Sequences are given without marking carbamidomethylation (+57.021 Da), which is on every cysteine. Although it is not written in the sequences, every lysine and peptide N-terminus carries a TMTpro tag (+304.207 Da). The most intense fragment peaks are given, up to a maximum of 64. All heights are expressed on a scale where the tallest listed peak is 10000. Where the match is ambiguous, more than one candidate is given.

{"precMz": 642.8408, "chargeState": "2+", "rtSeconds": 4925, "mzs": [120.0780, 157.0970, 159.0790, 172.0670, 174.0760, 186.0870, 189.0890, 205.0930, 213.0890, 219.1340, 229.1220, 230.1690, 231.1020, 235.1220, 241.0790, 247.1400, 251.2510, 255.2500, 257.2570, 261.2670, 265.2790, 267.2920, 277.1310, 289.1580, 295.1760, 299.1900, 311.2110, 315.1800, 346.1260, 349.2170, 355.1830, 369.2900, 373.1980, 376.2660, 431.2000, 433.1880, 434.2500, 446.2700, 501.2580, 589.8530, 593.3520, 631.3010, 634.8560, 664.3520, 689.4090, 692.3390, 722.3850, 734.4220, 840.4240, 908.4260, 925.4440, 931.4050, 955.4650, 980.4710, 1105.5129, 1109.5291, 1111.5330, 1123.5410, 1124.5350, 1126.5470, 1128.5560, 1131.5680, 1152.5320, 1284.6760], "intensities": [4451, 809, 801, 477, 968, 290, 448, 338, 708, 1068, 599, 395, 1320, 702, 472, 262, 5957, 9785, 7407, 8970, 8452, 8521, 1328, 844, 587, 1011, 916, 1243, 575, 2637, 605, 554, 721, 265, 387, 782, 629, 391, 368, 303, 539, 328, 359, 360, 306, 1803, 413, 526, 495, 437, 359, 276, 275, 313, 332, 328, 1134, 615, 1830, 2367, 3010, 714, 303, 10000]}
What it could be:
1) EEEFSALR: 90%
Modifications: only the fixed ones | Elemental formula: C50[13C]7H90N12[15N]2O19 | Precursor mass error: -0.9 ppm | Cleavages seen: 4 of 7 | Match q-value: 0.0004 | Measured neutral mass: 1283.667 Da | Residues the ladder does not order: S5-R8
Matched peaks: {"446.2700": "y4", "593.3520": "y5", "722.3850": "y6", "434.2500": "b1", "692.3390": "b3", "908.4260": "b5-18", "664.3520": "a3", "1284.6760": "prec", "120.0780": "Imm-F"}

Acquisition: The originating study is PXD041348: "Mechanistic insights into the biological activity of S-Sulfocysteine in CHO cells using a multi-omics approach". The sample derives from Cricetulus griseus. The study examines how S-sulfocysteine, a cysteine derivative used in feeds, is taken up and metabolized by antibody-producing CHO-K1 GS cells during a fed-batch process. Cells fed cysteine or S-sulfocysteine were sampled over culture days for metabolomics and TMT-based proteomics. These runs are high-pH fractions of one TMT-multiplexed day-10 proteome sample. The sample: run type: fraction series; strain: CHO-K1 GS; material: cells; extract: tryptic peptides, high pH reversed-phase fraction; fraction: fraction 1. Proteins were digested with trypsin. The data come from timsTOF Pro.